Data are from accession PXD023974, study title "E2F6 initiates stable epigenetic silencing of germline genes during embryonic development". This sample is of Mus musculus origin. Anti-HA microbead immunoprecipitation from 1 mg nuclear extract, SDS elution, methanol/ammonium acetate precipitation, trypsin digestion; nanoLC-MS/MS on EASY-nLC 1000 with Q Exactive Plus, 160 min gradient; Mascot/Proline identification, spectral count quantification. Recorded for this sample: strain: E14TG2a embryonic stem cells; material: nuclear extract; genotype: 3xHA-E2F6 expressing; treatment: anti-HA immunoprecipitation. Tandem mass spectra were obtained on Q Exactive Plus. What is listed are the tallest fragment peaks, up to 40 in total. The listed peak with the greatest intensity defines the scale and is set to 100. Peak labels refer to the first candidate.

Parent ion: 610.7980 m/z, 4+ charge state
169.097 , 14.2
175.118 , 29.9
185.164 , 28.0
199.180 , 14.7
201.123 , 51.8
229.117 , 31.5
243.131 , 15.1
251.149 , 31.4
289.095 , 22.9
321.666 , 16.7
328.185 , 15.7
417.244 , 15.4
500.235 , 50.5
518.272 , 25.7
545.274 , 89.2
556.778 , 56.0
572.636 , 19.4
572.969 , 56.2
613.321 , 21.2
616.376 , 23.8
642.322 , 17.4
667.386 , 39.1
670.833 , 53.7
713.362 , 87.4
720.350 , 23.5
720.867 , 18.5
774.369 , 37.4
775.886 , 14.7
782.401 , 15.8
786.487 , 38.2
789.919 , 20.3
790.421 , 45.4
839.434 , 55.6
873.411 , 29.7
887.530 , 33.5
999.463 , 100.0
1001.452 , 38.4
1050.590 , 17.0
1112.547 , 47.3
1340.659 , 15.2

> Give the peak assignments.
175.118 [y1 +R]; 417.244 [y3 +LE]; 667.386 [y5 +HL]; 839.434 [y7 +GD]; 999.463 [y8 +C[+57.0215]]; 500.235 [y8^2]; 1112.547 [y9 +I]; 556.778 [y9^2]; 613.321 [y10^2 +I]; 1340.659 [y11 +D]; 670.833 [y11^2]; 545.274 [b5]; 642.322 [b6 +P]; 321.666 [b6^2]; 713.362 [b7 +A]; 1001.452 [b9 +C[+57.0215]Q]; 775.886 [y13-NH3^2]; 169.097 [int PA]; 201.123 [int LD-CO]; 229.117 [int LD]; 243.131 [int LE]; 251.149 [int HL]; 289.095 [int C[+57.0215]Q]; 328.185 [int VDI]

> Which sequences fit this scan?
1) KMGLDPAC[+57.0215]QVDIIC[+57.0215]GDHLLER: firm, 99%

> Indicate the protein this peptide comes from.
Polycomb group RING finger protein 6 (Pcgf6, Q99NA9), residues 298 to 318.

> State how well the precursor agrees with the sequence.
The m/z should be 610.8000 in theory, so the error is -3.3 ppm.

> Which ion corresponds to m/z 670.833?
At m/z 670.833 the ion is y11^2, which denotes the last 11 residues (DIICGDHLLER), charge 2+.